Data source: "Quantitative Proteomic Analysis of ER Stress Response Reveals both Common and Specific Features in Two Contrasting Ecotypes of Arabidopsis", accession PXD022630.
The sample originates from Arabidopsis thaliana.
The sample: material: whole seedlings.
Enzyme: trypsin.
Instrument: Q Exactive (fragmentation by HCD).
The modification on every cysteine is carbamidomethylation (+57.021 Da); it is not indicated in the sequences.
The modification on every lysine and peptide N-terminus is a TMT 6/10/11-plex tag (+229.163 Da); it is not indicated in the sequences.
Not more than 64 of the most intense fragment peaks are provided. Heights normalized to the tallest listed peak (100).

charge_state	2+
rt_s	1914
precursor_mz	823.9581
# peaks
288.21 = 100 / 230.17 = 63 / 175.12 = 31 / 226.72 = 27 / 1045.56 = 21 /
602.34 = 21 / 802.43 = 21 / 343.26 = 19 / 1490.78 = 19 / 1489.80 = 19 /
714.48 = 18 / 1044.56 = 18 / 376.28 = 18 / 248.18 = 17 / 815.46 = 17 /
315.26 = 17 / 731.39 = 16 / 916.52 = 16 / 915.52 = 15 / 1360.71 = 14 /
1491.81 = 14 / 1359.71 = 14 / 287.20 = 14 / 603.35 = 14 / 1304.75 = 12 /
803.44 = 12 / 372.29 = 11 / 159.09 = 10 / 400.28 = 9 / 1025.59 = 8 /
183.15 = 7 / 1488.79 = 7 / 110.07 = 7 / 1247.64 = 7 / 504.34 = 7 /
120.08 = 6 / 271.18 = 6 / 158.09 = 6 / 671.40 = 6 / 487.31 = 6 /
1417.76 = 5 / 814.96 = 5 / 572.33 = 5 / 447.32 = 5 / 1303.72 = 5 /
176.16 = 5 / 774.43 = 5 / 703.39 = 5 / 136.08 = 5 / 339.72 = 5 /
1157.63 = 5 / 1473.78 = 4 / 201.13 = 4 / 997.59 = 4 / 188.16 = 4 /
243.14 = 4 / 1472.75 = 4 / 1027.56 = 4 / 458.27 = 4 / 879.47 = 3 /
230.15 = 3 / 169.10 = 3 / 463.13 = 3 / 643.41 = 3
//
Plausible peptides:
- GISDEALELSDLR (near certain)
Modified residues: only the fixed ones | Formula: C67[13C]4H120N17[15N]O26 | Precursor mass error: +17.6 ppm | Explained intensity: 61% | Backbone bonds with an ion: 11 of 12 | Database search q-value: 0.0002 | Observed mass: 1645.902 Da
Peak assignments: 288.21: y(2), 230.17: whole tag, 175.12: y(1), 1045.56: y(9), 602.34: b(4), 802.43: b(6), 1044.56: b(8), 815.46: precursor-NH3^2+, 731.39: b(5), 916.52: y(8), 915.52: b(7), 1360.71: y(12), 1359.71: b(11), 287.20: b(1), 603.35: y(5), 803.44: b(6) isotope, 372.29: a(2), 400.28: b(2), 1247.64: y(11), 271.18: y(2)-NH3, 158.09: y(1)-NH3, 487.31: b(3), 814.96: precursor-H2O^2+, 774.43: a(6), 703.39: a(5), 1157.63: b(9), 201.13: int IS, 243.14: int LE, 1027.56: y(9)-H2O